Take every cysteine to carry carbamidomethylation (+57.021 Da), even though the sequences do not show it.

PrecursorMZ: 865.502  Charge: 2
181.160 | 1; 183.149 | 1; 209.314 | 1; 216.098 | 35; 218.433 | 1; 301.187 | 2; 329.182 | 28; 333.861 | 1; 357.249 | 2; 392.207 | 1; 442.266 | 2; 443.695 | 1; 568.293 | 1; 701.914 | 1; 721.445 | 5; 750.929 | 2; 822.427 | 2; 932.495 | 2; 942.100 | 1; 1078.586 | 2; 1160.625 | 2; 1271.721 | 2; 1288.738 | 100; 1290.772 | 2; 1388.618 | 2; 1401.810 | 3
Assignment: TNIIPIIEDARHPLK, probability 90%
Chemical formula: C78H132N22O22 | Explained intensity: 88% | Measured neutral mass: 1728.989 Da
Assignments: y3+ at 357.249, y6+ at 721.445, y11+ at 1288.738, y12+ at 1401.810, b2+ at 216.098, b3+ at 329.182, b4+ at 442.266, y11-NH3+ at 1271.721, a3+ at 301.187, int PIIED at 568.293

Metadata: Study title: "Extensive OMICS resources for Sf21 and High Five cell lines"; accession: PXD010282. Organisms in this study: Spodoptera frugiperda and Trichoplusia ni. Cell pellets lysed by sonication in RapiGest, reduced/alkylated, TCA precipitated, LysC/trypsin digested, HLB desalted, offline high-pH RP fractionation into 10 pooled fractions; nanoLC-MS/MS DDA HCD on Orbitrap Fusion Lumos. Sample details: strain: High Five; material: cells; extract: tryptic peptides, high pH reversed-phase prefractionated; method: MaxQuant Andromeda peak list, HCD FTMS. Protease: trypsin. Note that fragments of known charge are reported as if singly charged.